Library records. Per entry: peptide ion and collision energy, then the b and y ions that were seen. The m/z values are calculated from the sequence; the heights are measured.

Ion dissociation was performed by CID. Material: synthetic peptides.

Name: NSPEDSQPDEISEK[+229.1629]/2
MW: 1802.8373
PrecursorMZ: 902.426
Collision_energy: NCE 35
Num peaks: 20
376.276 40 y1
505.318 20 y2
543.205 30 b5
592.350 170 y3
630.237 20 b6
688.841 10 y10++
705.434 70 y4
758.295 140 b7
801.888 999 y12++
834.477 30 y5
845.404 60 y13++
949.504 10 y6
970.375 10 b9
1046.557 669 y7
1099.417 20 b10
1174.615 40 y8
1212.501 30 b11
1261.647 60 y9
1376.674 20 y10
1428.576 20 b13

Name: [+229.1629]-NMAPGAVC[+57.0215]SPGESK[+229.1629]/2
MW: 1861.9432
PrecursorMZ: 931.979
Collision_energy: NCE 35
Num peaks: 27
344.213 200 b1
376.276 40 y1
463.308 150 y2
475.254 390 b2
546.291 619 b3
546.781 120 y8++
592.350 20 y3
643.344 20 b4
649.372 30 y4
659.337 60 y11++
700.365 50 b5
746.425 390 y5
771.402 150 b6
833.457 160 y6
870.471 180 b7
993.487 240 y7
1030.501 90 b8
1092.556 160 y8
1117.533 140 b9
1163.593 60 y9
1220.614 70 y10
1271.607 10 b11
1317.667 999 y11
1388.704 150 y12
1400.650 90 b12
1487.682 20 b13
1519.745 50 y13

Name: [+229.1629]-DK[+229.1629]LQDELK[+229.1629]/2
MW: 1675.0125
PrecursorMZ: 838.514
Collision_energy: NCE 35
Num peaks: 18
345.197 80 b1
376.276 220 y1
489.360 250 y2
529.816 70 b5++
594.337 70 b6++
618.402 839 y3
650.879 50 b7++
666.419 949 y7++
702.455 100 b2
733.429 100 y4
815.539 120 b3
861.488 70 y5
943.598 100 b4
974.572 100 y6
1058.625 999 b5
1187.667 210 b6
1300.751 160 b7
1331.830 110 y7

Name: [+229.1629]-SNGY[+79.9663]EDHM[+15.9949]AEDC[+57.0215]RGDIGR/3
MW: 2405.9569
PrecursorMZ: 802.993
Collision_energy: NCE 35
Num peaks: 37
230.629 20 y4++
317.202 20 b1
345.224 480 y3
417.206 450 y7++
431.245 30 b2
474.719 50 y8++
488.267 10 b3
517.273 40 y5
539.241 20 y9++
556.716 10 b7++
574.759 60 y10++
630.234 40 b8++
648.277 40 y11++
665.752 10 b9++
673.374 50 y6
716.806 999 y12++
730.274 70 b10++
731.296 80 b4
774.320 140 y13++
787.787 100 b11++
833.405 70 y7
860.339 50 b5
867.802 20 b12++
945.853 20 b13++
948.432 30 y8
960.356 40 y15++
974.364 70 b14++
975.366 689 b6
1031.877 629 b15++
1045.888 40 y17++
1077.474 50 y9
1088.419 70 b16++
1112.425 30 b7
1116.930 40 b17++
1259.460 20 b8
1459.540 20 b10
1574.567 70 b11

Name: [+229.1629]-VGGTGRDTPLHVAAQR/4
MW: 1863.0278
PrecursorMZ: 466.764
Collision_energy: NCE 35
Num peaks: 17
341.193 100 y6++
374.215 70 y3
436.743 50 b7++
440.912 629 b11+++
443.282 10 b3
445.252 390 y4
446.262 100 y8++
474.592 70 y13+++
487.267 60 b8++
496.785 20 y9++
497.614 100 b13+++
521.293 30 b14+++
544.329 300 b4
563.979 20 b15+++
592.335 999 b10++
660.865 110 b11++
681.379 20 y6

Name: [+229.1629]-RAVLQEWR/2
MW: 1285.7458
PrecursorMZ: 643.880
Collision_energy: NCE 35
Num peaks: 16
361.198 999 y2
386.271 90 b1
399.263 20 b5++
451.248 20 y7++
457.308 20 b2
463.785 100 b6++
490.241 20 y3
556.377 150 b3
618.299 30 y4
669.461 30 b4
731.383 30 y5
797.519 90 b5
830.452 30 y6
901.489 190 y7
926.562 999 b6
1112.641 150 b7

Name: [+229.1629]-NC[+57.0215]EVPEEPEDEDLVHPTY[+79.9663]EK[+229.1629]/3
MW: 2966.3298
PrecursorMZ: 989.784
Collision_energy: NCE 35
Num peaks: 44
344.213 20 b1
376.276 130 y1
425.201 10 y4++
473.728 90 y5++
504.244 30 b2
505.318 40 y2
542.257 180 y6++
591.792 20 y7++
633.286 220 b3
648.334 130 y8++
705.847 70 y9++
732.355 619 b4
748.348 70 y3
770.368 50 y10++
827.882 110 y11++
829.408 40 b5
849.396 170 y4
892.403 60 y12++
940.929 659 y13++
946.448 999 y5
958.450 509 b6
1005.451 20 y14++
1011.452 250 b15++
1059.978 40 b16++
1069.972 110 y15++
1083.507 170 y6
1087.493 410 b7
1110.502 30 b17++
1118.498 260 y16++
1182.576 50 y7
1184.546 20 b8
1232.017 10 b18++
1232.554 10 y18++
1295.660 40 y8
1296.538 70 b19++
1312.569 30 y19++
1313.588 60 b9
1410.687 40 y9
1428.615 110 b10
1557.658 40 b11
1654.756 10 y11
1672.685 90 b12
1785.769 50 b13
1884.837 190 b14

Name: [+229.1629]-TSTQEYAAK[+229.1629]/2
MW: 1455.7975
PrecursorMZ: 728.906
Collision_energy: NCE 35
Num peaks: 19
331.218 230 b1
341.210 40 y4++
376.276 500 y1
418.250 100 b2
447.313 539 y2
518.350 599 y3
519.298 210 b3
520.285 30 y7++
563.801 40 y8++
647.356 350 b4
681.413 999 y4
776.399 619 b5
810.456 420 y5
938.514 360 y6
939.462 649 b6
1010.499 490 b7
1039.562 220 y7
1081.536 440 b8
1126.594 470 y8

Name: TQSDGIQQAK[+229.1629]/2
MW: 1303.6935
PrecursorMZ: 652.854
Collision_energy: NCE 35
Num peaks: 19
230.114 250 b2
317.146 100 b3
376.276 939 y1
432.173 300 b4
437.271 30 y6++
447.313 789 y2
489.194 80 b5
494.785 20 y7++
538.301 539 y8++
575.371 809 y3
602.278 340 b6
703.430 999 y4
730.337 220 b7
816.514 20 y5
858.395 140 b8
873.536 200 y6
929.432 260 b9
988.562 190 y7
1075.594 579 y8